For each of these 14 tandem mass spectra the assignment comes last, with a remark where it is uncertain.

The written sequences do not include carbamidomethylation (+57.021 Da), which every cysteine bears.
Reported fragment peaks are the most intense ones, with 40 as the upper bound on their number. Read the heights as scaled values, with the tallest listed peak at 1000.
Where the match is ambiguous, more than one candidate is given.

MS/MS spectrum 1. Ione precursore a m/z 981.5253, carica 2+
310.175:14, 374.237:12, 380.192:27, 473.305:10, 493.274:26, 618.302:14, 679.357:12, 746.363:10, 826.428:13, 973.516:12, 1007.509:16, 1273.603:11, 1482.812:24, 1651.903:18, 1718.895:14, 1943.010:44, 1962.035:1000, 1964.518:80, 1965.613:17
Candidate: FYGLHQDFPSVVVVGLGK (0.90)
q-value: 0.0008
Source protein: Cytosol aminopeptidase (Lap3, Q9CPY7)
Measured neutral mass: 1961.036 Da
Fragment annotation:
310.175:14 none, 374.237:12 y4, 380.192:27 none, 473.305:10 y5, 493.274:26 none, 618.302:14 b5, 679.357:12 none, 746.363:10 b6, 826.428:13 none, 973.516:12 none, 1007.509:16 none, 1273.603:11 b11-H2O, 1482.812:24 none, 1651.903:18 y16, 1718.895:14 none, 1943.010:44 none, 1962.035:1000 prec, 1964.518:80 none, 1965.613:17 none

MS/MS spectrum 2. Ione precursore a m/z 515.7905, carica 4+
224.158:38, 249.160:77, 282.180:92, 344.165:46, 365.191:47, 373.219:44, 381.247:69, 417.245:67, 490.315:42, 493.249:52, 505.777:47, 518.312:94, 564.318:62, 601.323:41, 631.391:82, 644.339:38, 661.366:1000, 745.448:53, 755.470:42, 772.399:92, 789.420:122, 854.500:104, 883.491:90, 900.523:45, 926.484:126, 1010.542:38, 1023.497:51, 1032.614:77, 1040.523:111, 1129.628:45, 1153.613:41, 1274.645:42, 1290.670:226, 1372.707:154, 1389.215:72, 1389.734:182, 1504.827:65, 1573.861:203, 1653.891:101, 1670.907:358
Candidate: YLLPAIVHINHQPFLER (0.99)
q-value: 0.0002
Measured neutral mass: 2059.133 Da
Fragment annotation:
224.158:38 none, 249.160:77 a2, 282.180:92 internal LPA, 344.165:46 none, 365.191:47 internal HIN, 373.219:44 none, 381.247:69 internal PAIV, 417.245:67 y3, 490.315:42 none, 493.249:52 internal INHQ, 505.777:47 none, 518.312:94 none, 564.318:62 y4, 601.323:41 none, 631.391:82 internal PAIVHI, 644.339:38 y5-NH3, 661.366:1000 y5, 745.448:53 none, 755.470:42 none, 772.399:92 y6-NH3, 789.420:122 y6, 854.500:104 none, 883.491:90 y15-H2O 2+, 900.523:45 none, 926.484:126 y7, 1010.542:38 none, 1023.497:51 y8-NH3, 1032.614:77 none, 1040.523:111 y8, 1129.628:45 none, 1153.613:41 y9, 1274.645:42 none, 1290.670:226 y10, 1372.707:154 y11-NH3, 1389.215:72 none, 1389.734:182 y11, 1504.827:65 none, 1573.861:203 y13, 1653.891:101 y14-NH3, 1670.907:358 y14

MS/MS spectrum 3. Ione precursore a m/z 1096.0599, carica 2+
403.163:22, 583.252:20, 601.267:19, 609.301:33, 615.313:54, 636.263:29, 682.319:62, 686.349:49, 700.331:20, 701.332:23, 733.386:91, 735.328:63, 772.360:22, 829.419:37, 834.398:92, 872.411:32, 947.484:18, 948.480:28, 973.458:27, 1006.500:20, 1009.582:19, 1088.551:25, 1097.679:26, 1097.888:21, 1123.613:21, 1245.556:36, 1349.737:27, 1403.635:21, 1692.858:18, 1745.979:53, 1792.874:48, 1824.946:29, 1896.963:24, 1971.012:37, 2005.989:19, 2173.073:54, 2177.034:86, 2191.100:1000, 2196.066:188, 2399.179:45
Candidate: YGFLQSGDSLNPLLASFFSK (0.90)
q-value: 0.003
Source protein: Serine/threonine-protein phosphatase 6 regulatory subunit 1 (Ppp6r1, Q7TSI3)
Measured neutral mass: 2190.105 Da
Fragment annotation:
403.163:22 none, 583.252:20 none, 601.267:19 none, 609.301:33 b5, 615.313:54 y5, 636.263:29 none, 682.319:62 none, 686.349:49 y6, 700.331:20 none, 701.332:23 none, 733.386:91 none, 735.328:63 none, 772.360:22 none, 829.419:37 none, 834.398:92 none, 872.411:32 none, 947.484:18 none, 948.480:28 none, 973.458:27 none, 1006.500:20 none, 1009.582:19 none, 1088.551:25 none, 1097.679:26 none, 1097.888:21 none, 1123.613:21 y10, 1245.556:36 none, 1349.737:27 none, 1403.635:21 none, 1692.858:18 y16-H2O, 1745.979:53 none, 1792.874:48 b17-H2O, 1824.946:29 none, 1896.963:24 none, 1971.012:37 y18, 2005.989:19 none, 2173.073:54 none, 2177.034:86 none, 2191.100:1000 prec, 2196.066:188 none, 2399.179:45 none

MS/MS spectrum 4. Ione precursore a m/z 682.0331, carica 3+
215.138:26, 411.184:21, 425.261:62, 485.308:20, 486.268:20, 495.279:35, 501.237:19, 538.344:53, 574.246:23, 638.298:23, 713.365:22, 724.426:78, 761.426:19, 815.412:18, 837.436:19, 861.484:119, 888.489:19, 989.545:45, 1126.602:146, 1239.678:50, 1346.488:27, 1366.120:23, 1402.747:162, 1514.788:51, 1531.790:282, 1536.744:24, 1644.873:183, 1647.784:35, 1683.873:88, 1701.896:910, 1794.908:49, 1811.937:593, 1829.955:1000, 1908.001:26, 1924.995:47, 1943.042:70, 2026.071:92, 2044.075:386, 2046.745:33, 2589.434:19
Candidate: TLQGLEYLHQHWILHR (0.99)
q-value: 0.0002
Source protein: Cyclin-dependent kinase 7 (Cdk7, Q03147)
Measured neutral mass: 2043.077 Da
Fragment annotation:
215.138:26 b2, 411.184:21 none, 425.261:62 y3, 485.308:20 none, 486.268:20 none, 495.279:35 y7 2+, 501.237:19 none, 538.344:53 y4, 574.246:23 none, 638.298:23 none, 713.365:22 none, 724.426:78 y5, 761.426:19 none, 815.412:18 none, 837.436:19 none, 861.484:119 y6, 888.489:19 none, 989.545:45 y7, 1126.602:146 y8, 1239.678:50 y9, 1346.488:27 none, 1366.120:23 none, 1402.747:162 y10, 1514.788:51 none, 1531.790:282 y11, 1536.744:24 none, 1644.873:183 y12, 1647.784:35 none, 1683.873:88 y13-H2O, 1701.896:910 y13, 1794.908:49 none, 1811.937:593 y14-H2O, 1829.955:1000 y14, 1908.001:26 none, 1924.995:47 none, 1943.042:70 y15, 2026.071:92 none, 2044.075:386 prec, 2046.745:33 none, 2589.434:19 none

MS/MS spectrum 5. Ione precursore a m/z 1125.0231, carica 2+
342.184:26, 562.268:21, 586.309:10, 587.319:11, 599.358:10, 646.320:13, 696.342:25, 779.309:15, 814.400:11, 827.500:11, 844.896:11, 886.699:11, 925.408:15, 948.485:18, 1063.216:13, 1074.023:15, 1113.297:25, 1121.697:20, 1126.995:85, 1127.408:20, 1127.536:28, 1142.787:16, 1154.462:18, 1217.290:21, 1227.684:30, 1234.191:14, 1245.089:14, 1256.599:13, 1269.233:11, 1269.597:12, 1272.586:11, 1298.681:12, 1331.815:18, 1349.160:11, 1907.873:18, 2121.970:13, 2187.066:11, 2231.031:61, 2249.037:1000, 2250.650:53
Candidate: QAAAYGLGVM[Oxidation]AQFGGDNYRPF (0.60); alternatively another sequence or form (0.40)
Measured neutral mass: 2248.032 Da
Fragment annotation:
342.184:26 none, 562.268:21 b6, 586.309:10 none, 587.319:11 none, 599.358:10 none, 646.320:13 none, 696.342:25 y5, 779.309:15 none, 814.400:11 b9-NH3, 827.500:11 none, 844.896:11 none, 886.699:11 none, 925.408:15 y8, 948.485:18 none, 1063.216:13 none, 1074.023:15 none, 1113.297:25 none, 1121.697:20 none, 1126.995:85 none, 1127.408:20 none, 1127.536:28 none, 1142.787:16 none, 1154.462:18 none, 1217.290:21 none, 1227.684:30 none, 1234.191:14 none, 1245.089:14 none, 1256.599:13 none, 1269.233:11 none, 1269.597:12 none, 1272.586:11 none, 1298.681:12 none, 1331.815:18 none, 1349.160:11 none, 1907.873:18 y17, 2121.970:13 none, 2187.066:11 none, 2231.031:61 none, 2249.037:1000 prec, 2250.650:53 none

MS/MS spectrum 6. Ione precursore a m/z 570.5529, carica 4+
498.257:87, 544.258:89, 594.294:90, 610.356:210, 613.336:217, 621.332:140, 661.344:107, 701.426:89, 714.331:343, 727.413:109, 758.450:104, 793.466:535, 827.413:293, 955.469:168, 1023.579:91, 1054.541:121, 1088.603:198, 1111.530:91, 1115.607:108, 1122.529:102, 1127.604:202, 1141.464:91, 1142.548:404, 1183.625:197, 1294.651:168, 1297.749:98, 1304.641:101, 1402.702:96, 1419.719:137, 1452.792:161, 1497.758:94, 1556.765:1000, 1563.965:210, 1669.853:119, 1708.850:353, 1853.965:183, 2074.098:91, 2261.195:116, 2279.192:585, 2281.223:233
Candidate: QT[Dehydrated]TLALIHEVHVQLSEWHR (0.40); alternatively QTT[Dehydrated]LALIHEVHVQLSEWHR (0.40); alternatively another sequence or form (0.20)
The doubt is over which residue is modified.
Source protein: Focadhesin (Focad, A2AKG8)
Measured neutral mass: 2278.182 Da
Fragment annotation (first sequence):
498.257:87 y3, 544.258:89 none, 594.294:90 none, 610.356:210 b6, 613.336:217 b11 2+, 621.332:140 none, 661.344:107 none, 701.426:89 none, 714.331:343 y5, 727.413:109 none, 758.450:104 none, 793.466:535 none, 827.413:293 y6, 955.469:168 y7, 1023.579:91 none, 1054.541:121 y8, 1088.603:198 b10, 1111.530:91 none, 1115.607:108 none, 1122.529:102 none, 1127.604:202 none, 1141.464:91 none, 1142.548:404 none, 1183.625:197 none, 1294.651:168 none, 1297.749:98 none, 1304.641:101 none, 1402.702:96 none, 1419.719:137 y11, 1452.792:161 b13, 1497.758:94 none, 1556.765:1000 y12, 1563.965:210 none, 1669.853:119 y13, 1708.850:353 none, 1853.965:183 y15, 2074.098:91 none, 2261.195:116 none, 2279.192:585 prec, 2281.223:233 none

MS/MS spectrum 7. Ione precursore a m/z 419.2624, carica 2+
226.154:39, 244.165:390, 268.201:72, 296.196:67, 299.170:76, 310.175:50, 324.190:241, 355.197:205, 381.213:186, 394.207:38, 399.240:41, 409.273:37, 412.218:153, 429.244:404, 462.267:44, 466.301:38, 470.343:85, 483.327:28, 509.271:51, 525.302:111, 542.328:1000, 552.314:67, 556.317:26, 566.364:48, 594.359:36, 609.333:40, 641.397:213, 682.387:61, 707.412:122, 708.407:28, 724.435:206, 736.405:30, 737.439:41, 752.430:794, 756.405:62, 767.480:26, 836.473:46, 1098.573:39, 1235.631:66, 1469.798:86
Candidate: LT[Dehydrated]VLGQPK (0.90)
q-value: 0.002
Measured neutral mass: 836.510 Da
Fragment annotation:
226.154:39 y2-H2O, 244.165:390 y2, 268.201:72 a3, 296.196:67 b3, 299.170:76 internal LGQ, 310.175:50 none, 324.190:241 none, 355.197:205 y3-NH3, 381.213:186 none, 394.207:38 none, 399.240:41 none, 409.273:37 none, 412.218:153 y4-NH3, 429.244:404 y4, 462.267:44 none, 466.301:38 b5, 470.343:85 none, 483.327:28 none, 509.271:51 none, 525.302:111 y5-NH3, 542.328:1000 y5, 552.314:67 none, 556.317:26 none, 566.364:48 a6, 594.359:36 b6, 609.333:40 none, 641.397:213 y6, 682.387:61 none, 707.412:122 y7-NH3, 708.407:28 none, 724.435:206 y7, 736.405:30 none, 737.439:41 none, 752.430:794 none, 756.405:62 none, 767.480:26 none, 836.473:46 none, 1098.573:39 none, 1235.631:66 none, 1469.798:86 none

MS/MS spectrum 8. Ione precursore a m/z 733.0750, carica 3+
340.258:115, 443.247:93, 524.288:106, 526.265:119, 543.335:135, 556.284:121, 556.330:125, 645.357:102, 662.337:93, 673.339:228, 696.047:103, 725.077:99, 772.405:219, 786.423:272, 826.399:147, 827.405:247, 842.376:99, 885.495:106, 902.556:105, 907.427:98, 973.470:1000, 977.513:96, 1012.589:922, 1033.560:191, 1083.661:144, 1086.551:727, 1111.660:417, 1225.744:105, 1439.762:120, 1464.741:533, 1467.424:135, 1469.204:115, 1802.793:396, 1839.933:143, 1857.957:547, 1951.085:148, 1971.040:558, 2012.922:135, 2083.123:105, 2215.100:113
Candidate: LLIPHPVNQVIFSAHLGNDL (0.90)
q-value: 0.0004
Source protein: Elongator complex protein 1 (Elp1, Q7TT37)
Measured neutral mass: 2196.203 Da
Fragment annotation:
340.258:115 b3, 443.247:93 none, 524.288:106 none, 526.265:119 none, 543.335:135 none, 556.284:121 none, 556.330:125 b10 2+, 645.357:102 none, 662.337:93 none, 673.339:228 internal PHPVNQ, 696.047:103 none, 725.077:99 none, 772.405:219 none, 786.423:272 none, 826.399:147 y8, 827.405:247 none, 842.376:99 none, 885.495:106 none, 902.556:105 none, 907.427:98 none, 973.470:1000 y9, 977.513:96 y18-NH3 2+, 1012.589:922 b9, 1033.560:191 b19 2+, 1083.661:144 a10, 1086.551:727 y10, 1111.660:417 b10, 1225.744:105 none, 1439.762:120 none, 1464.741:533 none, 1467.424:135 none, 1469.204:115 none, 1802.793:396 none, 1839.933:143 y17-H2O, 1857.957:547 y17, 1951.085:148 b18, 1971.040:558 y18, 2012.922:135 none, 2083.123:105 none, 2215.100:113 none

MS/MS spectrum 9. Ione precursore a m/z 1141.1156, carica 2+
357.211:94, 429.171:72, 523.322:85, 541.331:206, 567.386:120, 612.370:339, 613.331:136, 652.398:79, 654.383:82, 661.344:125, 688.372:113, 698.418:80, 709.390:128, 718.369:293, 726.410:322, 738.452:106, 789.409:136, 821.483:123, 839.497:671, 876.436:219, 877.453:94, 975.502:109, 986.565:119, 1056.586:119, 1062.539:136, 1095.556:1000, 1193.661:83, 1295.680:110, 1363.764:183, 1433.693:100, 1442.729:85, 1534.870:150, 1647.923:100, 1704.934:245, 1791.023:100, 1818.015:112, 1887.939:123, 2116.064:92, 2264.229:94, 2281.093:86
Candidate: SVAVIAANIFSIPYFQQTGVR (0.90)
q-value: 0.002
Source protein: Phosphoglucomutase-1 (Pgm1, Q9D0F9)
Measured neutral mass: 2280.217 Da
Fragment annotation:
357.211:94 b4, 429.171:72 none, 523.322:85 b6-H2O, 541.331:206 b6, 567.386:120 none, 612.370:339 b7, 613.331:136 none, 652.398:79 none, 654.383:82 none, 661.344:125 none, 688.372:113 y6, 698.418:80 a8, 709.390:128 b8-NH3, 718.369:293 none, 726.410:322 b8, 738.452:106 none, 789.409:136 none, 821.483:123 b9-H2O, 839.497:671 b9, 876.436:219 none, 877.453:94 none, 975.502:109 none, 986.565:119 b10, 1056.586:119 none, 1062.539:136 none, 1095.556:1000 y9, 1193.661:83 none, 1295.680:110 y11, 1363.764:183 none, 1433.693:100 none, 1442.729:85 y12, 1534.870:150 none, 1647.923:100 none, 1704.934:245 none, 1791.023:100 none, 1818.015:112 none, 1887.939:123 none, 2116.064:92 none, 2264.229:94 none, 2281.093:86 none

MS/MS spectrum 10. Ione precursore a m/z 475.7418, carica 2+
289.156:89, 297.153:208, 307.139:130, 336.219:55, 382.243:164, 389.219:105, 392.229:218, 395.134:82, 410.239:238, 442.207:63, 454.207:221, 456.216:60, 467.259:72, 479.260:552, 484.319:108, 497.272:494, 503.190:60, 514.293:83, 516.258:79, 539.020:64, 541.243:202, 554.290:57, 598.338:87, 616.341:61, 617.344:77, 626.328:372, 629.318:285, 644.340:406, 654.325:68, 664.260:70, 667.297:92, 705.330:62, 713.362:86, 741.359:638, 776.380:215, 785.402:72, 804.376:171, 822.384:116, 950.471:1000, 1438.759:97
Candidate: not identified
Measured neutral mass: 949.469 Da

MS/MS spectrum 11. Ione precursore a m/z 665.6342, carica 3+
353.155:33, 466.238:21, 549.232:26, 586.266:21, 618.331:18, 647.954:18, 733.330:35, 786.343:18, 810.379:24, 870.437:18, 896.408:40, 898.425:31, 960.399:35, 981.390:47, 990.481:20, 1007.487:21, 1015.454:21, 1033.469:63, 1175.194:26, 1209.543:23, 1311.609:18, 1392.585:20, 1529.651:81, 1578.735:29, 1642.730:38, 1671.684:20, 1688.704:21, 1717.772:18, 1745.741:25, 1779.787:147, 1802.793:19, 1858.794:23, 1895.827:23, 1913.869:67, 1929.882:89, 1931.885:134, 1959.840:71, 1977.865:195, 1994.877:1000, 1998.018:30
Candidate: TNHIHTGHHSSM[Oxidation]FWMR (0.50); alternatively TNHIHTGHHSSMFWM[Oxidation]R (0.35)
The doubt is over which residue is modified.
Source protein: Protein arginine N-methyltransferase 5 (Prmt5, Q8CIG8)
Measured neutral mass: 1993.881 Da
Fragment annotation (first sequence):
353.155:33 b3, 466.238:21 b4, 549.232:26 y8 2+, 586.266:21 b5-NH3, 618.331:18 none, 647.954:18 none, 733.330:35 none, 786.343:18 y5, 810.379:24 none, 870.437:18 none, 896.408:40 y7-CH4SO, 898.425:31 b8, 960.399:35 y7, 981.390:47 none, 990.481:20 none, 1007.487:21 none, 1015.454:21 none, 1033.469:63 y8-CH4SO, 1175.194:26 none, 1209.543:23 b11, 1311.609:18 none, 1392.585:20 y11, 1529.651:81 y12, 1578.735:29 y13-CH4SO, 1642.730:38 y13, 1671.684:20 none, 1688.704:21 none, 1717.772:18 none, 1745.741:25 none, 1779.787:147 y14, 1802.793:19 none, 1858.794:23 none, 1895.827:23 none, 1913.869:67 none, 1929.882:89 none, 1931.885:134 none, 1959.840:71 none, 1977.865:195 none, 1994.877:1000 prec, 1998.018:30 none

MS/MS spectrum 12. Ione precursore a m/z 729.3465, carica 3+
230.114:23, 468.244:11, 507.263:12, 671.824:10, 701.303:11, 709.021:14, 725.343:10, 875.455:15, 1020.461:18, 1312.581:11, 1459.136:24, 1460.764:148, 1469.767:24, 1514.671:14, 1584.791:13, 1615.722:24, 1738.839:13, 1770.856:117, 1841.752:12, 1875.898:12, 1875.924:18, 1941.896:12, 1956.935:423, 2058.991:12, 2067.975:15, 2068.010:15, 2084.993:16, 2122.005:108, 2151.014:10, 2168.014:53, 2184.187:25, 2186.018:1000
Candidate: TQWGEDGRPFHFLFYTGK (0.90)
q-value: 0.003
Source protein: Small ribosomal subunit protein uS9m (Mrps9, Q9D7N3)
Measured neutral mass: 2185.018 Da
Fragment annotation:
230.114:23 b2, 468.244:11 y4, 507.263:12 none, 671.824:10 none, 701.303:11 none, 709.021:14 none, 725.343:10 none, 875.455:15 none, 1020.461:18 none, 1312.581:11 none, 1459.136:24 none, 1460.764:148 none, 1469.767:24 y12, 1514.671:14 none, 1584.791:13 y13, 1615.722:24 none, 1738.839:13 none, 1770.856:117 y15, 1841.752:12 none, 1875.898:12 none, 1875.924:18 none, 1941.896:12 none, 1956.935:423 y16, 2058.991:12 none, 2067.975:15 y17-NH3, 2068.010:15 none, 2084.993:16 y17, 2122.005:108 none, 2151.014:10 none, 2168.014:53 none, 2184.187:25 none, 2186.018:1000 none

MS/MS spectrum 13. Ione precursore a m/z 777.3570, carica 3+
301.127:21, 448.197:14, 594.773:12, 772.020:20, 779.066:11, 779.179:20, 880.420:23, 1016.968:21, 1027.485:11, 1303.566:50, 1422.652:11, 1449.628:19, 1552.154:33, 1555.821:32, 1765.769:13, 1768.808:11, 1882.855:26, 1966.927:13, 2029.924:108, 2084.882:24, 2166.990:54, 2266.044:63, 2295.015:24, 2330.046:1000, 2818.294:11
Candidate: YHFNLSTSTHDFPAM[Oxidation]FGDVK (0.85); alternatively another sequence or form (0.15)
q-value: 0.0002
Source protein: Uridine phosphorylase 1 (Upp1, P52624)
Measured neutral mass: 2329.049 Da
Fragment annotation:
301.127:21 b2, 448.197:14 b3, 594.773:12 b10 2+, 772.020:20 none, 779.066:11 none, 779.179:20 none, 880.420:23 y8, 1016.968:21 none, 1027.485:11 y9, 1303.566:50 b11, 1422.652:11 none, 1449.628:19 y13-H2O, 1552.154:33 none, 1555.821:32 none, 1765.769:13 b15, 1768.808:11 y16, 1882.855:26 y17, 1966.927:13 none, 2029.924:108 y18, 2084.882:24 b18, 2166.990:54 y19, 2266.044:63 none, 2295.015:24 none, 2330.046:1000 prec, 2818.294:11 none

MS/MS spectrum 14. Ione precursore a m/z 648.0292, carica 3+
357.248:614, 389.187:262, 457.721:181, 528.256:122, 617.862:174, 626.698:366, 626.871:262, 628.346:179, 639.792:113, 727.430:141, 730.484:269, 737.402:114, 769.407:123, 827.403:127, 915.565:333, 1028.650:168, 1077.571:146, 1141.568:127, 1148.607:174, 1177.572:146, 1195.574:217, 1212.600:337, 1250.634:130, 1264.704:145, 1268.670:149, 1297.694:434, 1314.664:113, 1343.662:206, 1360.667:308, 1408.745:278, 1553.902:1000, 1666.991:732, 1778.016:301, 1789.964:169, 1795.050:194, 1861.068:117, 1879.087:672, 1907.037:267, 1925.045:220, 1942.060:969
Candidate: M[Oxidation]QITSLHSLNAFLLPIK (0.99)
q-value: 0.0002
Source protein: GMP synthase [glutamine-hydrolyzing] (Gmps, Q3THK7)
Measured neutral mass: 1941.066 Da
Fragment annotation:
357.248:614 y3, 389.187:262 b3, 457.721:181 b8 2+, 528.256:122 none, 617.862:174 y11-H2O 2+, 626.698:366 prec-CH4SO 3+, 626.871:262 y11 2+, 628.346:179 none, 639.792:113 none, 727.430:141 none, 730.484:269 y6, 737.402:114 none, 769.407:123 none, 827.403:127 b7, 915.565:333 y8, 1028.650:168 y9, 1077.571:146 b10-CH4SO, 1141.568:127 b10, 1148.607:174 b11-CH4SO, 1177.572:146 none, 1195.574:217 b11-NH3, 1212.600:337 b11, 1250.634:130 none, 1264.704:145 none, 1268.670:149 none, 1297.694:434 none, 1314.664:113 none, 1343.662:206 none, 1360.667:308 none, 1408.745:278 none, 1553.902:1000 y14, 1666.991:732 y15, 1778.016:301 y16-NH3, 1789.964:169 none, 1795.050:194 y16, 1861.068:117 none, 1879.087:672 none, 1907.037:267 none, 1925.045:220 none, 1942.060:969 none

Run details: Organism(s): Mus musculus. The sample was digested using trypsin. Instrument for these spectra: timsTOF Pro. Fragments with a clear isotope pattern were recalculated as singly charged ions.